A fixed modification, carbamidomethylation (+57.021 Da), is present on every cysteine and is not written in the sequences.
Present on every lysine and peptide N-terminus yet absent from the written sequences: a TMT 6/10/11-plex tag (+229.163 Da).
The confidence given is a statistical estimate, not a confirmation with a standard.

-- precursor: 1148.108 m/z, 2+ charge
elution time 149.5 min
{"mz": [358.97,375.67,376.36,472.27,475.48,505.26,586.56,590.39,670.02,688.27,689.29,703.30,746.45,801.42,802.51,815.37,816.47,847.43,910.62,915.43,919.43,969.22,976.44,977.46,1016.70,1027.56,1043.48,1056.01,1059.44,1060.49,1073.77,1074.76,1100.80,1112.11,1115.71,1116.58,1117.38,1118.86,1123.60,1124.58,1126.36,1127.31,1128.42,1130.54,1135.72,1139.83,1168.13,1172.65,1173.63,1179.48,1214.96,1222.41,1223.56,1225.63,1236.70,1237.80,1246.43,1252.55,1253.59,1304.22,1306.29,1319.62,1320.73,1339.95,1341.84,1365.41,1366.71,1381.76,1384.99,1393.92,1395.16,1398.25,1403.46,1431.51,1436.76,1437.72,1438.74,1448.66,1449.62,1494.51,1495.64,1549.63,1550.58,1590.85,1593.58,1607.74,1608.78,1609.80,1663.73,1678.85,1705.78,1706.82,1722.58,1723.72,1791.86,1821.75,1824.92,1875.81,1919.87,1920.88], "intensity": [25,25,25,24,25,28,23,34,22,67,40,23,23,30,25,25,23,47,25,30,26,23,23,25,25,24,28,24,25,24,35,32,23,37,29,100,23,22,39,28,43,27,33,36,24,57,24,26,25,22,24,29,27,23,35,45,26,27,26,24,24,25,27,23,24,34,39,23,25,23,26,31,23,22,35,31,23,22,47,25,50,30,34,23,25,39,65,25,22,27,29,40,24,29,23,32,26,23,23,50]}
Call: ELTDLNQEFETLQEK [99%]
Calculated mass: 2294.2048 Da
Explained intensity: 29%
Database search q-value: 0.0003
Taxon: Homo sapiens
Fragment assignments: b1 358.97, y1 376.36, b2 472.27, y2 505.26, b4 688.27, b4 M+1 689.29, y4 746.45, b5 801.42, y5 847.43, b6 915.43, y14(2+) 969.22, y6 976.44, b7 1043.48, y7 1123.60, y7 M+1 1124.58, b8 1172.65, y8 1252.55, y8 M+1 1253.59, b9 1319.62, b10-17 1431.51, b10 1448.66, y10 1494.51, b11 1549.63, b11 M+1 1550.58, y11 1607.74, y12-17 1705.78, y12 1722.58, y12 M+1 1723.72, b14 1919.87

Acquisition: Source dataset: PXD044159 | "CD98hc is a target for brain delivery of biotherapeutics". Sample species: Homo sapiens. Proteins were cut into peptides with trypsin. Instrument: Orbitrap Fusion (fragmentation by CID). Fragment tolerance: 0.5 m/z.